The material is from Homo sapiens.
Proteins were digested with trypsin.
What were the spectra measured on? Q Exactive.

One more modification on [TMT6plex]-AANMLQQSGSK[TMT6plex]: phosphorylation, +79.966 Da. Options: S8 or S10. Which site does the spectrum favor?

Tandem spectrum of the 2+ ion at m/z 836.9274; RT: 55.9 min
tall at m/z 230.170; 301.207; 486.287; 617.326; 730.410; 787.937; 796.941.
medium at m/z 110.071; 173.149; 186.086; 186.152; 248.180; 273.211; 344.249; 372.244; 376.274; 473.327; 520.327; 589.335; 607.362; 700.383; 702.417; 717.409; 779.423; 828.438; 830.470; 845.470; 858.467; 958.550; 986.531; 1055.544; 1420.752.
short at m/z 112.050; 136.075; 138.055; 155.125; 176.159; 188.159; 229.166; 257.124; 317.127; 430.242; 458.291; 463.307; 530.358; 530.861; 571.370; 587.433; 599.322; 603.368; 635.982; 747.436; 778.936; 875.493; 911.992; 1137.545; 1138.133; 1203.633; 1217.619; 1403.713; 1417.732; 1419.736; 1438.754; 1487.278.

Compatible with y2 at 463.307 and y3 at 520.327: S8. Not compatible: S10. Site assignment: S8 ([TMT6plex]-AANMLQQS[Phospho]GSK[TMT6plex]).

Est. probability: 99%
Marked peaks:
186.086 internal-AN
230.170 tag ion
257.124 internal-QQ
273.211 a1
301.207 b1
317.127 internal-ANM
344.249 a2
372.244 b2
376.274 y1
458.291 a3
463.307 y2
486.287 b3
520.327 y3
589.335 a4
599.322 b4-H2O
617.326 b4
702.417 a5
717.409 y5-H3PO4
730.410 b5
787.937 parent-H3PO4++
830.470 a6
845.470 y6-H3PO4
858.467 b6
958.550 y7-H3PO4
986.531 b7
1055.544 b8-H3PO4
1203.633 y9-H3PO4